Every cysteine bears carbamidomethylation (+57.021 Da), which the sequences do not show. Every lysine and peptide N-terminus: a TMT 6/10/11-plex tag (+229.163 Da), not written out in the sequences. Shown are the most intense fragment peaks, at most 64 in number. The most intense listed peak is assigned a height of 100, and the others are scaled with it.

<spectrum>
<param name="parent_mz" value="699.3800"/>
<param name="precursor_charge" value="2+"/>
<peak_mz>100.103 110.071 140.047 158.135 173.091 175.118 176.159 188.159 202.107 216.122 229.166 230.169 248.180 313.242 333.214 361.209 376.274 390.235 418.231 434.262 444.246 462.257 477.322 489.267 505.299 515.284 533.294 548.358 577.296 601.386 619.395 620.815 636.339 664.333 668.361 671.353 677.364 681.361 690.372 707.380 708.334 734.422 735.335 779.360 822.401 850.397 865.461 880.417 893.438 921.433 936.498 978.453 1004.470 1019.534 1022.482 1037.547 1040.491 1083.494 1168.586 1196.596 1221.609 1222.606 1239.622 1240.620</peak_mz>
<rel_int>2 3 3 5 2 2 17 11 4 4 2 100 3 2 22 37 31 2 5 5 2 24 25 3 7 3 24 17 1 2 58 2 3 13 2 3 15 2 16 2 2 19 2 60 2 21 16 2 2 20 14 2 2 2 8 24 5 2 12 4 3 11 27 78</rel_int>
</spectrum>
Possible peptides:
#1 MTAMDAATK | 99%
Modifications: only the fixed ones | Elemental formula: C53[13C]8H106N12[15N]2O18S2 | Error: -0.4 ppm | Intensity explained: 70% | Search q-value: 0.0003 | Source protein: ATP synthase subunit gamma (NEMVEDRAFT_v1g239595, A7RNI6) | Species: Nematostella vectensis | Residues the ladder does not order: none
Fragment assignments:
- 230.169: intact tag
- 779.360: b5
- 619.395: y4
- 361.209: b1
- 376.274: y1
- 477.322: y2
- 1037.547: y8
- 533.294: b3
- 462.257: b2
- 333.214: a1
- 850.397: b6
- 921.433: b7
- 734.422: y5
- 548.358: y3
- 690.372: parent-H2O^2+
- 865.461: y6
- 936.498: y7
- 664.333: b4
- 1022.482: b8
- 505.299: a3
- 434.262: a2
- 636.339: a4
- 515.284: b3-H2O
- 893.438: a7
- 1004.470: b8-H2O
- 1019.534: y8-H2O
- 601.386: y4-H2O
- 444.246: b2-H2O
- 173.091: internal-TA
- 822.401: a6

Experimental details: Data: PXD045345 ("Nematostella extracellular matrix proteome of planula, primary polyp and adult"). Taxon: Nematostella vectensis. Digestion protease: trypsin. MS instrument: Q Exactive.